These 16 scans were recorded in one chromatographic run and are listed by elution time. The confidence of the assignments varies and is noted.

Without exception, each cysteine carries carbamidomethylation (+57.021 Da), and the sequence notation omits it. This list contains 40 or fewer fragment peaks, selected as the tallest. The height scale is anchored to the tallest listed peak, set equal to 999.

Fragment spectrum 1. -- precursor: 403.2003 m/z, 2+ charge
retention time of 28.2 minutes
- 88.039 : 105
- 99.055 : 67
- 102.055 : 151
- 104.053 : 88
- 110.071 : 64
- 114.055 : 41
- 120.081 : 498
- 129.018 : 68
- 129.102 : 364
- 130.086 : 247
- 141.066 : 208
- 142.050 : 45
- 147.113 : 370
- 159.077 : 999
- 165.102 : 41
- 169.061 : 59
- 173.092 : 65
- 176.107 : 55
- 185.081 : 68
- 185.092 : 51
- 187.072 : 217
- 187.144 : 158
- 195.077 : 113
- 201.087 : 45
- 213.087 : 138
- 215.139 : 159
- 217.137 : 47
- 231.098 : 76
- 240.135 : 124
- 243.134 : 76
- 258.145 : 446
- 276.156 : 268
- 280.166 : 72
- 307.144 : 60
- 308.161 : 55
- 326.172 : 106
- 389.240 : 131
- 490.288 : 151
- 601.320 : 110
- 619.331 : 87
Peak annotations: y1 = 147.113, y2 = 276.156, y3 = 389.240, y4 = 490.288, y5 = 619.331, b2 = 187.072, y1-H2O = 129.102, y1-NH3 = 130.086, y2-H2O = 258.145, y5-H2O = 601.320, b2-H2O = 169.061, a1 = 88.039, a2 = 159.077, int. AE-CO = 173.092, int. TL-CO = 187.144, int. AE = 201.087, int. ET-H2O = 213.087, int. TL = 215.139, int. ET = 231.098, int. LE = 243.134, immonium E = 102.055
Assignment: DAETLEK
ID confidence: high
Precursor error: -0.6 ppm
Share of listed intensity explained: 70%

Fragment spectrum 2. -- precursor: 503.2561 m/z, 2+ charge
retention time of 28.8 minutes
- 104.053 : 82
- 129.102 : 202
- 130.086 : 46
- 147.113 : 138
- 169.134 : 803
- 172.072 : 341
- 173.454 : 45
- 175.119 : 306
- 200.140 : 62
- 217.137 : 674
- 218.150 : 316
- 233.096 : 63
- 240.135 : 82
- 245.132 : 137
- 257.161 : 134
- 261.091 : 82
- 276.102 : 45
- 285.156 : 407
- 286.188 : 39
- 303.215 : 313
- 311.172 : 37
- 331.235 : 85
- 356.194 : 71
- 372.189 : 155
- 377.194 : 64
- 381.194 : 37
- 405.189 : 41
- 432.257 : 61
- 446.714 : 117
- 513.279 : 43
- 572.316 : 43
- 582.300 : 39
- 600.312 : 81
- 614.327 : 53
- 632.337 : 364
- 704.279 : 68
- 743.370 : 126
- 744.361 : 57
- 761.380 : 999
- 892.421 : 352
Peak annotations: y1 = 175.119, y2 = 303.215, y3 = 432.257, y5 = 632.337, y6 = 761.380, y6^2 = 381.194, y7 = 892.421, y7^2 = 446.714, b2 = 245.132, y2-NH3 = 286.188, y5-H2O = 614.327, y6-H2O = 743.370, y6-H2O^2 = 372.189, a2 = 217.137, int. ME-CO = 233.096, int. ME = 261.091, immonium M = 104.053
Assignment: LMEEAEKR
ID confidence: high
Precursor error: +1.6 ppm
Share of listed intensity explained: 55%

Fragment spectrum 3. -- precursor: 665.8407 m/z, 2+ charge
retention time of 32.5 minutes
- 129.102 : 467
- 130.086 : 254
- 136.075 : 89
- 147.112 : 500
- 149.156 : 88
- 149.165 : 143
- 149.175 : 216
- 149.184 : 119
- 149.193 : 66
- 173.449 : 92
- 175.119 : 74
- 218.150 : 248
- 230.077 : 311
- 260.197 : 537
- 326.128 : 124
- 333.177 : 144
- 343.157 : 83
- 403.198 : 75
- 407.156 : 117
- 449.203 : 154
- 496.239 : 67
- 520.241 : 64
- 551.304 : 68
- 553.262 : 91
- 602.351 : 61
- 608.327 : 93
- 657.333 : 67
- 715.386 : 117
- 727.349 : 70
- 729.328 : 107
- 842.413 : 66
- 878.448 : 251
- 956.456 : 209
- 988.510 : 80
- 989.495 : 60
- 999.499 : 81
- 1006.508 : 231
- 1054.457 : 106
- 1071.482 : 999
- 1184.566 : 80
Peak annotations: y1 = 147.112, y2 = 260.197, y8 = 988.510, y9^2 = 551.304, y10^2 = 608.327, b2 = 230.077, b3 = 343.157, b6 = 727.349, b8 = 956.456, b9 = 1071.482, b10 = 1184.566, y1-H2O = 129.102, y1-NH3 = 130.086, b9-NH3 = 1054.457, p-NH3^2 = 657.333
Assignment: DNINRNQTDLK
ID confidence: high
Precursor error: +2.4 ppm
Share of listed intensity explained: 57%

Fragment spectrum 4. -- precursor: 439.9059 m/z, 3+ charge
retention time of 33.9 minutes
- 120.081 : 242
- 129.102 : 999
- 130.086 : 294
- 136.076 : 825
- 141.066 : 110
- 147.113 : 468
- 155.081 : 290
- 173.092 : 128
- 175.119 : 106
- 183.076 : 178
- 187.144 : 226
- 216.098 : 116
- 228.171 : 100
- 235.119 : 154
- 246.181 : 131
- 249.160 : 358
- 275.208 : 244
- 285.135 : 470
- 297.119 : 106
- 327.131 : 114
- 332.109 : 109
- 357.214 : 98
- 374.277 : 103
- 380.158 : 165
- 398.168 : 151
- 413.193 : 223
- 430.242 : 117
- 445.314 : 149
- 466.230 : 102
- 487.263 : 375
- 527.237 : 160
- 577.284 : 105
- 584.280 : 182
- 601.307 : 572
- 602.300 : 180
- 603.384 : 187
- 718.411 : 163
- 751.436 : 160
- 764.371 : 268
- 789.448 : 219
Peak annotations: y1 = 147.113, y2 = 275.208, y3 = 374.277, y4 = 445.314, y6 = 603.384, y7 = 718.411, y8 = 789.448, y1-H2O = 129.102, y1-NH3 = 130.086, b2-H2O = 183.076, b3-H2O = 297.119, b4-H2O = 398.168, a2 = 173.092
Assignment: EANTIADGTAVKK
ID confidence: high
Precursor error: +1.7 ppm
Share of listed intensity explained: 36%

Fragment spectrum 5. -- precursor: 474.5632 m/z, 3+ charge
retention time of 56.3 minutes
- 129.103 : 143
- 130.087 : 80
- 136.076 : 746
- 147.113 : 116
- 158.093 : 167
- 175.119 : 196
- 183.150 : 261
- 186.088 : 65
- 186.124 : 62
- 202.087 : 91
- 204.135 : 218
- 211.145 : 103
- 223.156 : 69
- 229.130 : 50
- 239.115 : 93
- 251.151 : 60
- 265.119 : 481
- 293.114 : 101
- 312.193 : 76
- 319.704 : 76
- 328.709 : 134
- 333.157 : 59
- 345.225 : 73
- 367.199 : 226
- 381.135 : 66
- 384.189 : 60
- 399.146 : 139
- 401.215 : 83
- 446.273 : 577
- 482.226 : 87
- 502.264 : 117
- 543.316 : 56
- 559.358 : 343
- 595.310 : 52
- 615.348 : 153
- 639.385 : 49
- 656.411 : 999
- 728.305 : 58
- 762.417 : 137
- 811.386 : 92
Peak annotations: y1 = 147.113, y2 = 204.135, y3 = 367.199, y4 = 482.226, y5 = 595.310, y7 = 811.386, y1-H2O = 129.103, y1-NH3 = 130.087, y2-H2O = 186.124, a3 = 333.157, int. CTH-H2O = 381.135, int. CTH = 399.146, immonium Y = 136.076
Assignment: VCTHITDIDYGK
ID confidence: high
Precursor error: +1.5 ppm
Share of listed intensity explained: 31%
Looks chimeric with: YEPLTVAR, charge 2, m/z 474.76; its peaks: y1 = 175.119, b2 = 293.114, y3 = 345.225, y4 = 446.273, y5 = 559.358, y6 = 656.411

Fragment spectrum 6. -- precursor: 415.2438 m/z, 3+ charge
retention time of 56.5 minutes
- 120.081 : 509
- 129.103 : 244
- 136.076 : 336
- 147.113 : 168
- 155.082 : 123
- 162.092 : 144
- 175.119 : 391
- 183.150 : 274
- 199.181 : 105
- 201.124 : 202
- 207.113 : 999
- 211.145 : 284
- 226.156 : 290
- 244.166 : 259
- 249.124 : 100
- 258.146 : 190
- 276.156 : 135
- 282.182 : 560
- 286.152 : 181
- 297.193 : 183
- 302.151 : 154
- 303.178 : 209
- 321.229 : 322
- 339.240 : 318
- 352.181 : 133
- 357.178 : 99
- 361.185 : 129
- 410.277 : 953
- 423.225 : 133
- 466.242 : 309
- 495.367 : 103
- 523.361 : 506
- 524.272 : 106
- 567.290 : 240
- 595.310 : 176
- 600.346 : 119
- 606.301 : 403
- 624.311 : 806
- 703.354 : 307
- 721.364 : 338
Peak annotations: y1 = 175.119, y2 = 303.178, y3 = 466.242, y4 = 567.290, y5 = 624.311, y6 = 721.364, y6^2 = 361.185, b2 = 226.156, b3 = 339.240, b4 = 410.277, b5 = 523.361, y2-NH3 = 286.152, y5-H2O = 606.301, y6-H2O = 703.354, y6-H2O^2 = 352.181, b3-H2O = 321.229, a5 = 495.367, int. PG = 155.082, int. PI-CO = 183.150, int. PI = 211.145, int. PIA = 282.182, immonium Y = 136.076
Assignment: KPIAIPGTYQR
ID confidence: high
Precursor error: +0.9 ppm
Share of listed intensity explained: 65%

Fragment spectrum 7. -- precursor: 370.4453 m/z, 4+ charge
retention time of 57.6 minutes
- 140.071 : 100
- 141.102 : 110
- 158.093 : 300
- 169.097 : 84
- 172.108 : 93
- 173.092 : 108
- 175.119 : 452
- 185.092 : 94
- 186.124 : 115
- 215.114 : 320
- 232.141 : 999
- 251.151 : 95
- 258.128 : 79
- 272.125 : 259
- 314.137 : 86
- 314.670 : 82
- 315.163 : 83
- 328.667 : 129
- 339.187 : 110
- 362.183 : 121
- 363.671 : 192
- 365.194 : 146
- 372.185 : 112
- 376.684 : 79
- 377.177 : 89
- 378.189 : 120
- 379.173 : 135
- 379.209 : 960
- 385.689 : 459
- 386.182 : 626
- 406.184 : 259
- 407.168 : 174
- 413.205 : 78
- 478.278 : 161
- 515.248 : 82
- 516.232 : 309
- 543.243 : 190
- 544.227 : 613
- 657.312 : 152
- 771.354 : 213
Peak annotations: y1 = 175.119, y2 = 232.141, y3 = 379.209, y4 = 478.278, y1-NH3 = 158.093, y2-NH3 = 215.114, y3-NH3 = 362.183, b4-H2O = 406.184, b4-NH3 = 407.168, b5-H2O = 543.243, b5-NH3 = 544.227, b5-H2O^2 = 272.125, b6-NH3 = 657.312, b6-H2O^2 = 328.667, b7-NH3 = 771.354, b7-H2O^2 = 385.689, b7-NH3^2 = 386.182, int. HL = 251.151, int. HLN = 365.194
Assignment: QTGHHLNVNVFGR
ID confidence: fairly high
Precursor error: -1.2 ppm
Share of listed intensity explained: 74%

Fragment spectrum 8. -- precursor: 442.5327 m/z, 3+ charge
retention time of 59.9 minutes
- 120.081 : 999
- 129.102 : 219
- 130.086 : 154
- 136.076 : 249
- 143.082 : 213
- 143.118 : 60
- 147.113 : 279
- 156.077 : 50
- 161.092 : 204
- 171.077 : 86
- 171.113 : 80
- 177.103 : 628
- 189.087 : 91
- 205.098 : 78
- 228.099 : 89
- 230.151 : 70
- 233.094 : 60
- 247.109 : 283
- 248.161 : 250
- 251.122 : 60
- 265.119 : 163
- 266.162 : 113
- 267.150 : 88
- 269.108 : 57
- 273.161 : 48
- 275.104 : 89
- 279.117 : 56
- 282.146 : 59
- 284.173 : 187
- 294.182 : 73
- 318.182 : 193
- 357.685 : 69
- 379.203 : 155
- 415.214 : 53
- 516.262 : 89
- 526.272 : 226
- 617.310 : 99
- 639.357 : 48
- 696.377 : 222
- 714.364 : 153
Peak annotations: y1 = 147.113, y2 = 284.173, y3 = 415.214, y4 = 516.262, y5 = 617.310, y6 = 714.364, y6^2 = 357.685, b2 = 205.098, y1-H2O = 129.102, y1-NH3 = 130.086, y2-H2O = 266.162, a2 = 177.103, int. TM = 233.094, int. MH = 269.108, immonium F = 120.081, immonium Y = 136.076
Assignment: GFEYDPTTMHK
ID confidence: high
Precursor error: +0.4 ppm
Share of listed intensity explained: 54%
Looks chimeric with: STGIFMTK, charge 2, m/z 442.73; its peaks: b2 = 189.087, y2 = 248.161, y3 = 379.203, y4 = 526.272, y5 = 639.357, y6 = 696.377

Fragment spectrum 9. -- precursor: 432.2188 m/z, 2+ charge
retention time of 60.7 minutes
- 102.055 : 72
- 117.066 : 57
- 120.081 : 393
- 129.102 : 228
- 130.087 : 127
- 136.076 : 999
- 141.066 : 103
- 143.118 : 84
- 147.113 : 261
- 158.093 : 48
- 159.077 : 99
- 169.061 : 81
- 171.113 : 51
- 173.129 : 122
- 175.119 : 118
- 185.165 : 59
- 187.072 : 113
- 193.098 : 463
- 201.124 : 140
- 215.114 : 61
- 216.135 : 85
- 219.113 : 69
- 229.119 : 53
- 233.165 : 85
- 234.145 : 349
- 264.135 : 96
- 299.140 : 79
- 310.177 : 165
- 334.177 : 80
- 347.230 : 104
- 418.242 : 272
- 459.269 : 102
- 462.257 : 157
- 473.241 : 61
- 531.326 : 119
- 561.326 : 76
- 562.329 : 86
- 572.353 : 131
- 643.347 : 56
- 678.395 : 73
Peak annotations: y1 = 147.113, y2 = 310.177, y3 = 473.241, y5 = 643.347, y1-H2O = 129.102, y1-NH3 = 130.087, a2 = 193.098, int. YGL = 334.177, immonium Y = 136.076
Assignment: GYGLYYK
ID confidence: low
Also possible: GYGIYYK (low)

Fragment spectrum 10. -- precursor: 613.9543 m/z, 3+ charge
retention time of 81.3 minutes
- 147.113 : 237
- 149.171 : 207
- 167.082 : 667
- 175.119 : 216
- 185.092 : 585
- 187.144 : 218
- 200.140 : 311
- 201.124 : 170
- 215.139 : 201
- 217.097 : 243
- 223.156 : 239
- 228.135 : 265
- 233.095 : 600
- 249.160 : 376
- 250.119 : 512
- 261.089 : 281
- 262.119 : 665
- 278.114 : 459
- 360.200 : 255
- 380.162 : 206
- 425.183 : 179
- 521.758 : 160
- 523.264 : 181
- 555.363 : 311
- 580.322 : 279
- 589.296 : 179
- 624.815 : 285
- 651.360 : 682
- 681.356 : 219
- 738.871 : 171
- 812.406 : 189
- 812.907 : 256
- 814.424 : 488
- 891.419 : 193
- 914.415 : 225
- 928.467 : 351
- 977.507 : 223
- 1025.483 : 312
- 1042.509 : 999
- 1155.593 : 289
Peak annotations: y1 = 147.113, y4 = 580.322, y5 = 651.360, y6 = 814.424, y7 = 928.467, y8 = 1042.509, y8^2 = 521.758, y9 = 1155.593, b2 = 261.089, y8-NH3 = 1025.483, a2 = 233.095, a3 = 380.162, int. FNY = 425.183
Assignment: EMFNYINNYANYRK
ID confidence: high
Precursor error: +0.0 ppm
Share of listed intensity explained: 39%

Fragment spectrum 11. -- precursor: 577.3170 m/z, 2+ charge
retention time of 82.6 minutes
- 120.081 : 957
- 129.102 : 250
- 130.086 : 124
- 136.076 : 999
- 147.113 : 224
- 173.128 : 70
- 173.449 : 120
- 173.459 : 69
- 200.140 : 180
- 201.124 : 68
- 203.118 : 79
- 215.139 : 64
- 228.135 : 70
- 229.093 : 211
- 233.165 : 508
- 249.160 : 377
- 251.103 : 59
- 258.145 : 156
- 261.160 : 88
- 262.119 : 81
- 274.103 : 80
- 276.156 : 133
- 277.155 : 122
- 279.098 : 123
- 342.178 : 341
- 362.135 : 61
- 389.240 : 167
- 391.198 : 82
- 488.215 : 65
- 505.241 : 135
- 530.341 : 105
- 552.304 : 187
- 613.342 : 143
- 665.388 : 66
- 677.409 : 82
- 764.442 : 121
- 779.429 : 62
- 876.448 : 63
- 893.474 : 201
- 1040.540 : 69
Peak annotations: y1 = 147.113, y2 = 276.156, y3 = 389.240, y4 = 552.304, y5 = 665.388, y6 = 779.429, y7 = 893.474, y8 = 1040.540, b2 = 261.160, y1-H2O = 129.102, y1-NH3 = 130.086, y2-H2O = 258.145, y7-NH3 = 876.448, a2 = 233.165, int. NL-CO = 200.140, int. NL = 228.135, int. NN = 229.093, int. LY-CO = 249.160, int. FN = 262.119, int. LY = 277.155, int. NNL = 342.178, int. NLY = 391.198, int. NNLY = 505.241, immonium F = 120.081, immonium Y = 136.076
Assignment: LFNNLYIEK
ID confidence: high
Precursor error: +1.3 ppm
Share of listed intensity explained: 82%

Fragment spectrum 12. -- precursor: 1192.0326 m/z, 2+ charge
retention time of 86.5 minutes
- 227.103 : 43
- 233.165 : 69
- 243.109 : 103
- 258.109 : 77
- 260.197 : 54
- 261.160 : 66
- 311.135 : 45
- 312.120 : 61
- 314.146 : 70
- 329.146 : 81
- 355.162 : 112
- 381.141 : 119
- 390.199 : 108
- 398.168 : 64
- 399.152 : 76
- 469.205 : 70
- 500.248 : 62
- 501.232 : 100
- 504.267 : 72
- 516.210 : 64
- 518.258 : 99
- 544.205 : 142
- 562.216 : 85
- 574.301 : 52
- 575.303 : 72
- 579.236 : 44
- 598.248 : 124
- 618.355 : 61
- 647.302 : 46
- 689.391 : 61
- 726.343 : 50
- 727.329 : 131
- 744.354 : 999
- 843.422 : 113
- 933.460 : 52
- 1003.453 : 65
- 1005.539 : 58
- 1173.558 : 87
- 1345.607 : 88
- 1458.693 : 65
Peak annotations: y3 = 390.199, y4 = 518.258, y5 = 647.302, y6 = 744.354, y7 = 843.422, y8 = 1003.453, y10 = 1173.558, y12 = 1345.607, y13 = 1458.693, b2 = 258.109, b3 = 329.146, y4-H2O = 500.248, y4-NH3 = 501.232, y6-H2O = 726.343, y6-NH3 = 727.329, b3-H2O = 311.135, b3-NH3 = 312.120, b4-H2O = 398.168, b4-NH3 = 399.152, b5-NH3 = 562.216, int. PE = 227.103, int. QN = 243.109, int. PEQ = 355.162, int. PEQN = 469.205, int. PEQNE = 598.248
Assignment: QEASYCSVLGDGLCVPEQNEK
ID confidence: high
Precursor error: +1.6 ppm
Share of listed intensity explained: 74%

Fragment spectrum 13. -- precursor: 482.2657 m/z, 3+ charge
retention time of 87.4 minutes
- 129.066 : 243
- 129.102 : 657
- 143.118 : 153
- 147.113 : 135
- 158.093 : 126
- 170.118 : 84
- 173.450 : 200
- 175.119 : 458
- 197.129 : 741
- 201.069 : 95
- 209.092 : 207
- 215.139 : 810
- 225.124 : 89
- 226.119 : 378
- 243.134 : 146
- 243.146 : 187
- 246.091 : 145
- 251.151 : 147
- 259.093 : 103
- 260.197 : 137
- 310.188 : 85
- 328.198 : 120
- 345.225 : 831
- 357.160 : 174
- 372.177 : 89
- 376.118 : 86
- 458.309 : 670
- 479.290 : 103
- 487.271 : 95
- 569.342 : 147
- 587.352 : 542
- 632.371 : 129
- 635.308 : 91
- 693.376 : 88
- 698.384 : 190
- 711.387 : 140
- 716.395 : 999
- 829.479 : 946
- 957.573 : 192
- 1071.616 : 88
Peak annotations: y1 = 175.119, y3 = 345.225, y4 = 458.309, y5 = 587.352, y6 = 716.395, y7 = 829.479, y8 = 957.573, y8^2 = 479.290, y9 = 1071.616, b2 = 243.134, y1-NH3 = 158.093, y3-NH3 = 328.198, y5-H2O = 569.342, y6-H2O = 698.384, b2-H2O = 225.124, b6-H2O = 711.387, a2 = 215.139, int. NK = 243.146, int. MN = 246.091, int. EE = 259.093, int. LEE = 372.177, int. IMNK = 487.271
Assignment: EIMNKLEELGIR
ID confidence: high
Precursor error: -0.2 ppm
Share of listed intensity explained: 65%

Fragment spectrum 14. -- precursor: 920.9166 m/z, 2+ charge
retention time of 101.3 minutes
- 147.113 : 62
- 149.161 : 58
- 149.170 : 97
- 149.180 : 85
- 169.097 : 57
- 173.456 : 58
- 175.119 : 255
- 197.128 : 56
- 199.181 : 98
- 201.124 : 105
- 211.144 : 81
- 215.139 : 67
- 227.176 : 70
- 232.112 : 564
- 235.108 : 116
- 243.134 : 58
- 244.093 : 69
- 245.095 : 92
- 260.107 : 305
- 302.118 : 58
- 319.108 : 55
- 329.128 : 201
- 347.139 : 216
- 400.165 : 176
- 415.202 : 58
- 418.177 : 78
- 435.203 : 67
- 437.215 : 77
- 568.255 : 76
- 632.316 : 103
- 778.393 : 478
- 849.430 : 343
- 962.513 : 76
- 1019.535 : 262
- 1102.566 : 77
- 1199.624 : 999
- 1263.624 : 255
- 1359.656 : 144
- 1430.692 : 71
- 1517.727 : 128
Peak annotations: y1 = 175.119, y3 = 437.215, y4 = 568.255, y6 = 778.393, y7 = 849.430, y8 = 962.513, y9 = 1019.535, y11 = 1263.624, y11^2 = 632.316, b2 = 260.107, b3 = 347.139, b4 = 418.177, y10-CH4SO = 1102.566, y11-CH4SO = 1199.624, y12-CH4SO = 1359.656, y13-CH4SO = 1430.692, y14-CH4SO = 1517.727, b3-H2O = 329.128, b4-H2O = 400.165, a2 = 232.112, int. AP = 169.097, int. PL = 211.144, int. PM(+15.99) = 245.095, int. PM(+15.99)G = 302.118, int. SAC = 319.108, int. PM(+15.99)GL = 415.202
Assignment: CVSACPM(+15.99)GLAPLMFDR
ID confidence: high
Precursor error: +2.5 ppm
Share of listed intensity explained: 83%

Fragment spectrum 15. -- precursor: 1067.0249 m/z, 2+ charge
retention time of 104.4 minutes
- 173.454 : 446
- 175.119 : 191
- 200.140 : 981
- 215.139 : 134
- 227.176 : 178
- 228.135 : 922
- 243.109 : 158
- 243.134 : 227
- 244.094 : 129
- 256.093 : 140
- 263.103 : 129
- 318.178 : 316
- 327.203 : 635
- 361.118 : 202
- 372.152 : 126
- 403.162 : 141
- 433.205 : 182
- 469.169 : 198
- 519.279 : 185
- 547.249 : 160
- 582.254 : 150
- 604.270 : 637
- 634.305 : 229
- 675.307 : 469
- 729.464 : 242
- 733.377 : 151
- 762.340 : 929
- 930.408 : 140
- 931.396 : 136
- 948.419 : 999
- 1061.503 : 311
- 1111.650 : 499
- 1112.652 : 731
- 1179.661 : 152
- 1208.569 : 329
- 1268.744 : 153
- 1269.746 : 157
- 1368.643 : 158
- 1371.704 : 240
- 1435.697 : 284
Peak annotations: y3 = 318.178, y4 = 433.205, y5 = 547.249, y6 = 604.270, y7 = 675.307, y8 = 762.340, y9 = 948.419, y10 = 1061.503, y11 = 1208.569, y14 = 1435.697, b2 = 228.135, b3 = 327.203, b12 = 1371.704, y9-H2O = 930.408, y9-NH3 = 931.396, a2 = 200.140, int. QN = 243.109, int. NE = 244.094, int. QNE = 372.152
Assignment: NLVQNEGGLFIWSAGNDGNK
ID confidence: high
Precursor error: +3.1 ppm
Share of listed intensity explained: 63%

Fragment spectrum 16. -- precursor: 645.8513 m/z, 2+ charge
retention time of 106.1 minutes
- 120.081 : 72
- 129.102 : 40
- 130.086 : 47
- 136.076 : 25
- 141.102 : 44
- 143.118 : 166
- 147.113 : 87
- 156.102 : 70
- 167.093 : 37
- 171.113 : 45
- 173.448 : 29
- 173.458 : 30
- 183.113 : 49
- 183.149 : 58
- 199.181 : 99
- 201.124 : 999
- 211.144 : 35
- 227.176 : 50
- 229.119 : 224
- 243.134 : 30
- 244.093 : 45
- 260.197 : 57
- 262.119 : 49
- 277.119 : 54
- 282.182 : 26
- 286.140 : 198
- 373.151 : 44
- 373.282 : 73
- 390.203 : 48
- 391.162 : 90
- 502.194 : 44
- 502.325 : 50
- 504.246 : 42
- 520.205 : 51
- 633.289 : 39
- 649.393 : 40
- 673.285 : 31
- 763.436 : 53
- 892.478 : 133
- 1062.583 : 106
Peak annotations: y1 = 147.113, y2 = 260.197, y3 = 373.282, y4 = 502.325, y5 = 649.393, y6 = 763.436, y7 = 892.478, y9 = 1062.583, b2 = 229.119, b3 = 286.140, y1-H2O = 129.102, y1-NH3 = 130.086, a2 = 201.124, int. IG-CO = 143.118, int. IG = 171.113, int. LI-CO = 199.181, int. LI = 227.176, int. IE = 243.134, int. EN = 244.093, int. NF = 262.119, int. FE = 277.119, int. ENF-H2O = 373.151, int. FEL = 390.203, int. ENF = 391.162, int. IENF = 504.246, int. ENFE = 520.205, immonium F = 120.081
Assignment: DIGIENFELIK
ID confidence: high
Precursor error: +1.0 ppm
Share of listed intensity explained: 85%

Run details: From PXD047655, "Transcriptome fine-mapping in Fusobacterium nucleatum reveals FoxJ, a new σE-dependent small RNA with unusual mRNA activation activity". Sample: Fusobacterium nucleatum subsp. nucleatum ATCC 23726. Sample details: strain: ATCC 23726; material: cells; genome: NZ_CP028109.1. Protein cleavage by trypsin. Instrument: Orbitrap Fusion (fragmentation by HCD).